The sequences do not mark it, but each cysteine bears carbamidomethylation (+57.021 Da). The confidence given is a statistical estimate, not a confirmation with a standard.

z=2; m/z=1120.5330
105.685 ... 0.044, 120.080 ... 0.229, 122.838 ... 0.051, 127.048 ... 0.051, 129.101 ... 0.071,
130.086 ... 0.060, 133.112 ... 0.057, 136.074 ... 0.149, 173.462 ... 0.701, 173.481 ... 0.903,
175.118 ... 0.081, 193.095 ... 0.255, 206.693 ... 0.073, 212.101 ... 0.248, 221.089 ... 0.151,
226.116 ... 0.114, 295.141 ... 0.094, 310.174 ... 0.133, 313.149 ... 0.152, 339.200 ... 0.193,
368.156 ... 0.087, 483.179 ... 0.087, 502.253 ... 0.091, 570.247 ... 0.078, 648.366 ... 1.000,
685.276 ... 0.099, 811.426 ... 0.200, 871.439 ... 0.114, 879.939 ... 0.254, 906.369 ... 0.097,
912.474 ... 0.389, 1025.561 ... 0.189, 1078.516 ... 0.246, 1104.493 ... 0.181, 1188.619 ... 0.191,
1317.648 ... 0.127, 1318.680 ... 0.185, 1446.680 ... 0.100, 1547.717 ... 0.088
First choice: GYFDPNTQEYITYPQLYK, probability 99%
Bond coverage: 10 of 17
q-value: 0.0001
Peaks accounted for: {"120.080": "immonium F", "129.101": "y1-H2O", "130.086": "y1-NH3", "136.074": "immonium Y", "193.095": "a2", "212.101": "int PN", "221.089": "b2", "226.116": "int PQ", "310.174": "y2", "313.149": "int PNT", "339.200": "int PQL", "368.156": "b3", "483.179": "b4", "570.247": "int PNTQE", "648.366": "y5", "811.426": "y6", "912.474": "y7", "1025.561": "y8", "1188.619": "y9", "1317.648": "y10"}

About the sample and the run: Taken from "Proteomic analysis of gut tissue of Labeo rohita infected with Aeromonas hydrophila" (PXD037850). This one is from Labeo rohita. Conditions of this sample: material: intestine tissue; treatment: vehicle (PBS injection); time: 48 hours post infection. The sample was digested using trypsin. The spectra come from Orbitrap Fusion, and fragmentation was by HCD.